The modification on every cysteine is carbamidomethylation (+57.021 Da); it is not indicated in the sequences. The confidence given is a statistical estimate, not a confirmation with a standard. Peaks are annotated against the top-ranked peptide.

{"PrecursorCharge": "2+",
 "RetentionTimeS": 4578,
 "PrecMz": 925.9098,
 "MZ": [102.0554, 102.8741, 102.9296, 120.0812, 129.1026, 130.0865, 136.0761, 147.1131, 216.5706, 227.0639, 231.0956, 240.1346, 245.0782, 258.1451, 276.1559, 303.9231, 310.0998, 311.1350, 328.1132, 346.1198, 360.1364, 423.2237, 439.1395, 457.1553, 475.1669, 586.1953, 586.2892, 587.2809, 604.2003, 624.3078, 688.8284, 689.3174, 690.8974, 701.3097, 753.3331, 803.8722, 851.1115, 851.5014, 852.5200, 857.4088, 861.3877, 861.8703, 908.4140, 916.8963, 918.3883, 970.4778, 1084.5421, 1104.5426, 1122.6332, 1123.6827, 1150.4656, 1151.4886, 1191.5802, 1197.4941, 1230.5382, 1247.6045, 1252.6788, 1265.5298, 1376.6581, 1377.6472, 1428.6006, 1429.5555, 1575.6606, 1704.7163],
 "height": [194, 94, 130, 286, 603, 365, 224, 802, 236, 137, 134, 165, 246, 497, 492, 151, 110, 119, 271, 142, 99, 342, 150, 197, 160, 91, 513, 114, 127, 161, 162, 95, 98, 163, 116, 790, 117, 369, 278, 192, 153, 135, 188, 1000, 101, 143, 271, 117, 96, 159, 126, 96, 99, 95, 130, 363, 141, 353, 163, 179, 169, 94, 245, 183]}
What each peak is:
y1 +K 147.1131
y2 +E 276.1559
y3 +F 423.2237
y4 +Y 586.2892
y5 +D 701.3097
y6 +R 857.4088
y8 +NL 1084.5421
y9 +Y 1247.6045
y9 2+ 624.3078
y10 +E 1376.6581
y10 2+ 688.8284
y12 2+ +TE 803.8722
y13 2+ +D 861.3877
b2 +ED 245.0782
b3 +T 346.1198
b4 +E 475.1669
b10 1265.5298
b11 +Y 1428.6006
b12 +F 1575.6606
b13 +E 1704.7163
y1-H2O 129.1026
y1-NH3 130.0865
y2-H2O 258.1451
b2-H2O 227.0639
b3-H2O 328.1132
b4-H2O 457.1553
b5-H2O 586.1953
a1 102.0554
p-H2O 2+ 916.8963
internal TE 231.0956
Imm-F 120.0812
Imm-Y 136.0761
Assignment: EDTEEYNLRDYFEK - confident
Theoretical neutral mass: 1849.8006 Da
Error: +2.4 ppm
Share of listed intensity explained: 69%
Bond coverage: 12 of 13
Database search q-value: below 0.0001
Precursor neutral mass: 1849.805 Da

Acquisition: Origin (species): Mus musculus. Proximal and distal colonic epithelium of healthy wild-type mice were compared using a combined metabolomics, lipidomics and proteomics workflow. Each colon region was sampled from four mice in three biopsies each. The proteomics data are label-free. The sample: genotype: wild type; health: healthy. The protein sample was treated with trypsin for digestion. Which instrument and fragmentation? Q Exactive HF-X and HCD.